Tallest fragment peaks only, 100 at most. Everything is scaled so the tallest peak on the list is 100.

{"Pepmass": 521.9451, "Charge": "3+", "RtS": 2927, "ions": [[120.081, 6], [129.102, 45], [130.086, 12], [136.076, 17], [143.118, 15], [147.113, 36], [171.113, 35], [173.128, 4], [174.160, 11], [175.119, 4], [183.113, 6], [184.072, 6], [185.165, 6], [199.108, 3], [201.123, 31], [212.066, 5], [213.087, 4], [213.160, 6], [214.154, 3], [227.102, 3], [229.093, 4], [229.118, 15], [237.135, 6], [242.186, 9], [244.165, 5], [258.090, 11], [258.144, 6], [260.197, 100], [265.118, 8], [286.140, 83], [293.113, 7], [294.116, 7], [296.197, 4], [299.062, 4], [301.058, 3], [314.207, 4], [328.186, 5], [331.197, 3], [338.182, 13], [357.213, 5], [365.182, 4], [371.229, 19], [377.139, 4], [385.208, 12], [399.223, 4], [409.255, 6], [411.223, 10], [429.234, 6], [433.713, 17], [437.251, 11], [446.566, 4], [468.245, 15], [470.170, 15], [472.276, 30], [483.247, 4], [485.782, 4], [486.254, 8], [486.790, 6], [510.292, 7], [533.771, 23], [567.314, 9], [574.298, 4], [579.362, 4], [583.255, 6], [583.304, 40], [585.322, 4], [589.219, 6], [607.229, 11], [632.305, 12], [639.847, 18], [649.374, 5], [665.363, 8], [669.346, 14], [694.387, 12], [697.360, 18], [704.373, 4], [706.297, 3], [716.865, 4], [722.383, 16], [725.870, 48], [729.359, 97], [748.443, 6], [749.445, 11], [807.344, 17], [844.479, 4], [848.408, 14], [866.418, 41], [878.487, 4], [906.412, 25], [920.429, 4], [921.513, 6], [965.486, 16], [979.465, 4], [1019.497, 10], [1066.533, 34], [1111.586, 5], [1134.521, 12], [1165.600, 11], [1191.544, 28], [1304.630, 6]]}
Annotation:
  129.10 y1-H2O
  130.09 y1-NH3
  143.12 a2
  147.11 y1
  171.11 b2
  173.13 int. VT-CO
  183.11 int. VT-H2O
  185.17 int. IV-CO
  201.12 int. VT
  213.09 int. PD
  213.16 int. IV
  229.12 int. DI
  237.14 int. VH
  242.19 y2-H2O
  258.09 int. PC(cam)
  258.14 a3
  260.20 y2
  286.14 b3
  296.20 int. IVT-H2O
  314.21 int. IVT
  328.19 int. DIV
  338.18 int. TVH
  357.21 y3-H2O
  365.18 y6++
  371.23 a4
  385.21 int. GDIV
  399.22 b4
  429.23 int. DIVT
  433.71 y7++
  437.25 int. VTVH
  470.17 int. PC(cam)PD
  472.28 y4
  483.25 y8++
  533.77 y9++
  574.30 y10-H2O++
  583.26 int. PC(cam)PDI
  583.30 y10++
  632.31 y5
  639.85 y11++
  697.36 y12++
  716.87 y13-H2O++
  725.87 y13++
  729.36 y6
  848.41 y7-H2O
  866.42 y7
  965.49 y8
  1066.53 y9
  1165.60 y10
  1304.63 b12
Call: LGDIVTVHPC(cam)PDIK (prob. 99%)
PTMs: carbamidomethylation on C10; Calculated monoisotopic mass: 1562.8127 Da; Precursor mass error: +0.5 ppm; Intensity explained: 71%; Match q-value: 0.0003; Source protein: AAA family ATPase (CDC48, Q59WG3); Position in protein: 107-120; Protein's organism: Candida albicans; Stretches of unproven order: P11-D12

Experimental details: This one is from Candida albicans. Experimental condition: strain: SC5314; material: biofilm-derived extracellular vesicles; medium: RPMI 1640 with HEPES; time: 48 h biofilm growth. The enzyme used for digestion was trypsin. Instrument: Q Exactive HF.